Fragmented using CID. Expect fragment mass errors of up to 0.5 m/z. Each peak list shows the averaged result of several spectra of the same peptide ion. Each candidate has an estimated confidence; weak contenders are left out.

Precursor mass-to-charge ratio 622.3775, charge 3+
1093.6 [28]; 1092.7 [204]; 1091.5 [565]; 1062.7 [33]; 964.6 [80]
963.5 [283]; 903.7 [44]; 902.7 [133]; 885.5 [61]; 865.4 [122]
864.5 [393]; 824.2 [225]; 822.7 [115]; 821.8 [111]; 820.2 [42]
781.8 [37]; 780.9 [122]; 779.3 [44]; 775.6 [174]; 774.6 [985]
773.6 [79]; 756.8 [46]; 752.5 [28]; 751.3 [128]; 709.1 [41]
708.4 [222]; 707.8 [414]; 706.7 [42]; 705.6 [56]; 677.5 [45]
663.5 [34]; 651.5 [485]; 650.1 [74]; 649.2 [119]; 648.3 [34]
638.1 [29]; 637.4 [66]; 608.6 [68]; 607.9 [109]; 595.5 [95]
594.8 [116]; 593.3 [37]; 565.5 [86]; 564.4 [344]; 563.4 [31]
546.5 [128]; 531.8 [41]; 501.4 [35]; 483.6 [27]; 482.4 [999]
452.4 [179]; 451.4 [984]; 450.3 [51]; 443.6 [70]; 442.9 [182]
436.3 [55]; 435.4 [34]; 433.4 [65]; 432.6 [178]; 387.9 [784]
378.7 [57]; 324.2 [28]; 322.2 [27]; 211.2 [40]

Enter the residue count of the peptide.
Peptide length = 10 residues.

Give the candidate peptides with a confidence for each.
* [iTRAQ8plex]-MWELVQPLLK[iTRAQ8plex] (99%)

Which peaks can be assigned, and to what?
387.9	y(4)(2+)
436.3	b(1)
451.4	y(1)
452.4	y(1) iso1
482.4	b(5)(2+)
501.4	y(6)(2+)
546.5	b(6)(2+)
564.4	y(2)
565.5	y(2) iso1
594.8	b(7)(2+)
651.5	b(8)(2+)
677.5	y(3)
707.8	b(9)(2+)
751.3	b(3)
752.5	b(3) iso1
774.6	y(4)
775.6	y(4) iso1
864.5	b(4)
865.4	b(4) iso1
902.7	y(5)
903.7	y(5) iso1
963.5	b(5)
964.6	b(5) iso1
1091.5	b(6)
1092.7	b(6) iso1

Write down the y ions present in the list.
y1, y2, y3, y4, y5 and y6.

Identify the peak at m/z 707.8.
Ion b(9)(2+) is the peak at m/z 707.8: the first 9 residues (MWELVQPLL), charge 2+.

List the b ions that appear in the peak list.
b1, b3, b4, b5, b6, b7, b8 and b9.